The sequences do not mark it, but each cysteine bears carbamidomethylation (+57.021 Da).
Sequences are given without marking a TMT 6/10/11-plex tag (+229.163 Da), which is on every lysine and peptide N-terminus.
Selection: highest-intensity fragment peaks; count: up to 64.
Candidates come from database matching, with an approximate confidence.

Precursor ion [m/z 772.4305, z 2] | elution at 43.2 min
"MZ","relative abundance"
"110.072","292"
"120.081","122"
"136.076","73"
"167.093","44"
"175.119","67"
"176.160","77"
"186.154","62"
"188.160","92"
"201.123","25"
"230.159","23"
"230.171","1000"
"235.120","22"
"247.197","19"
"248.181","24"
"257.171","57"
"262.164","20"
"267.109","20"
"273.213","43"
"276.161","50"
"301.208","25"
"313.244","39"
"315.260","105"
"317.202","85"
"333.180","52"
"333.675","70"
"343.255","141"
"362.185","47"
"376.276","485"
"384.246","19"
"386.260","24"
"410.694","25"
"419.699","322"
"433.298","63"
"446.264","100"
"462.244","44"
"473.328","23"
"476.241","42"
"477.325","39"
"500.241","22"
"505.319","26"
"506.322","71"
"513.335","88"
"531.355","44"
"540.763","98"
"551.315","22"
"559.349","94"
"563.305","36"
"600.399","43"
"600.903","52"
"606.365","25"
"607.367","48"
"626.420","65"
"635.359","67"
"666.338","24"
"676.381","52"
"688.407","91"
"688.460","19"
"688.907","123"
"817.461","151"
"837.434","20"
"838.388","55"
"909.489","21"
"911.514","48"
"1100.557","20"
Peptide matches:
1. LYEW(+15.99)TTEK - 0.90
Mods: oxidation on W4; Molecular formula: C66[13C]8H112N12[15N]2O21; Theoretical neutral mass: 1542.8336 Da; Precursor error: +8.3 ppm; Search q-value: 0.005; Source protein: DNA damage-binding protein 1 (Ddb1, Q3U1J4); Species: Mus musculus; Neutral mass: 1542.846 Da; Order not shown by the fragments: none
Labelled peaks: y(1) at 376.276; y(2) at 505.319; y(3) at 606.365; y(5) at 909.489; b(1) at 343.255; b(2) at 506.322; b(3) at 635.359; b(4) at 837.434; a(1) at 315.260; a(3) at 607.367; imm(Y) at 136.076; whole tag at 230.171

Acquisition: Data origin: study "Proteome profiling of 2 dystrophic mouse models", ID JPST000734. Sample organism: Mus musculus. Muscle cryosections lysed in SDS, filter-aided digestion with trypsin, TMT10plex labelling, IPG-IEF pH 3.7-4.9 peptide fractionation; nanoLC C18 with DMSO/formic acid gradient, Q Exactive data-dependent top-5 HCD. Recorded for this sample: strain: C57BL/6 background; material: tibialis anterior muscle; health: mixed: healthy and Duchenne muscular dystrophy models; time: 80 weeks of age; multiplexed genotypes: wild type, mdx, mdx52 (3 mice each); fraction: IEF fraction 56. The peptides come from proteins digested with trypsin. The measurements used Q Exactive as the mass spectrometer and HCD for fragmentation.